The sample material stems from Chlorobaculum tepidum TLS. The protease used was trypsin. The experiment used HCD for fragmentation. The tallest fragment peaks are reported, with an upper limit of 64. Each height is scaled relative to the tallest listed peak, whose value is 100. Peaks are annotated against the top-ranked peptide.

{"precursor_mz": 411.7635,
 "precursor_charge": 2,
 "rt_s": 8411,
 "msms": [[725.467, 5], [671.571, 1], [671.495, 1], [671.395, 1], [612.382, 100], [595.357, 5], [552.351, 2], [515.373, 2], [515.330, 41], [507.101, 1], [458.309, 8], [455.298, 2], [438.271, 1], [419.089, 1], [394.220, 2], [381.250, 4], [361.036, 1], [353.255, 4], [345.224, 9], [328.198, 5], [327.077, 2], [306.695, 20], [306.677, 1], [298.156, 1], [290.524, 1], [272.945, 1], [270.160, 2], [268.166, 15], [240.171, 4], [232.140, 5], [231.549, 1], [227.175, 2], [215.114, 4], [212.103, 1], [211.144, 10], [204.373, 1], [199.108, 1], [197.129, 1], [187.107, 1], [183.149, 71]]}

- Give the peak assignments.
  232.140 = y2+, 345.224 = y3+, 458.309 = y4+, 515.330 = y5+, 612.382 = y6+, 306.695 = y6++, 725.467 = y7+, 211.144 = b2+, 215.114 = y2-NH3+, 328.198 = y3-NH3+, 595.357 = y6-NH3+, 183.149 = a2+, 227.175 = internal IL, 268.166 = internal LPG, 381.250 = internal LPGI, 438.271 = internal PGILG

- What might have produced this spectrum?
  PLPGILGR
Confidence: near certain, 99%

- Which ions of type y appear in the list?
  y2, y3, y4, y5, y6 and y7.

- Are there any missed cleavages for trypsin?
  Missed cleavages: none.